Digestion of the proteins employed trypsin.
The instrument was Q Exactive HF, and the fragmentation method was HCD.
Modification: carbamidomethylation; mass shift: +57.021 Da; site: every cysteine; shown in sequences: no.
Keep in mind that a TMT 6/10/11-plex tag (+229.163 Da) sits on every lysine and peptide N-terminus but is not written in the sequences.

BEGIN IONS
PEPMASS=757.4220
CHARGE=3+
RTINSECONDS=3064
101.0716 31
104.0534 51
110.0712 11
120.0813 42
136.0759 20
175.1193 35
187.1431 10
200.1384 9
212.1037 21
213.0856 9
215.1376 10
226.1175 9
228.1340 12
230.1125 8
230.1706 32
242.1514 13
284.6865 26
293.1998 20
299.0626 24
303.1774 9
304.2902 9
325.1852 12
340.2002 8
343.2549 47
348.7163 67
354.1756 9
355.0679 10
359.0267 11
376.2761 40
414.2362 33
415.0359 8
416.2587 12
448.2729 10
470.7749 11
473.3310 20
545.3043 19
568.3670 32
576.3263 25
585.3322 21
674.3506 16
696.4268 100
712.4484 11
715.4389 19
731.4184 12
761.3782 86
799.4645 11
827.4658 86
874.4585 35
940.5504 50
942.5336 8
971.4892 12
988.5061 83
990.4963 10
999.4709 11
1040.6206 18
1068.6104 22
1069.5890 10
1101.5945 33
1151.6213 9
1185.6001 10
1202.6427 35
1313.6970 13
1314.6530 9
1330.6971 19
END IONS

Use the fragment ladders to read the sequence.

The precursor m/z of 757.4220 at charge 3+ translates to a neutral mass of 2269.244 Da.

y ladder, starting at 19.018 for water plus a proton, read from the C-terminus:
y1 175.1193: +156.1015 = R
y2 303.1774: +128.0581 = Q
y3 416.2587: +113.0813 = L/I
y4 545.3043: +129.0456 = E
y5 674.3506: +129.0463 = E
y6 761.3782: +87.0276 = S
y7 874.4585: +113.0803 = L/I
y8 988.5061: +114.0476 = N
y9 1101.5945: +113.0884 = L/I
y10 1202.6427: +101.0482 = T
y11 1330.6971: +128.0544 = Q
The gap from the last y ion to the whole peptide (MH+) is 939.55, which corresponds to an unassigned stretch

The b ladder begins at 1.007 (a proton) and is read from the N-terminus:
b1 343.2549: +342.2476 = L/I with the terminal +229.16
b3 568.3670: +225.1121 = a gap, perhaps P + Q
b4 696.4268: +128.0598 = Q
b5 827.4658: +131.0390 = M
b6 940.5504: +113.0846 = L/I
b7 1068.6104: +128.0600 = Q

These singly charged ions give only part of the sequence: L{225.1121}QMLQTLNLSEELQR. Leu and Ile weigh the same, so both are written L.

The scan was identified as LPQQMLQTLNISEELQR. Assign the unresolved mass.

Gap 225.1121 -> PQ (225.111)
The peptide's calculated mass is 2269.230 Da.

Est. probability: 99%
Peaks accounted for: 175.1193 [y1]; 303.1774 [y2]; 416.2587 [y3]; 545.3043 [y4]; 674.3506 [y5]; 761.3782 [y6]; 874.4585 [y7]; 988.5061 [y8]; 1101.5945 [y9]; 1202.6427 [y10]; 1330.6971 [y11]; 343.2549 [b1]; 568.3670 [b3]; 696.4268 [b4]; 827.4658 [b5]; 940.5504 [b6]; 1068.6104 [b7]; 971.4892 [y8-NH3]; 1040.6206 [a7]; 187.1431 [internal-TL-CO]; 200.1384 [internal-LN-CO]; 212.1037 [internal-QT-H2O]; 215.1376 [internal-TL]; 226.1175 [internal-PQ]; 228.1340 [internal-LN]; 230.1125 [internal-QT]; 242.1514 [internal-LQ]; 354.1756 [internal-PQQ]; 101.0716 [Imm-Q]; 104.0534 [Imm-M]; 230.1706 [whole tag]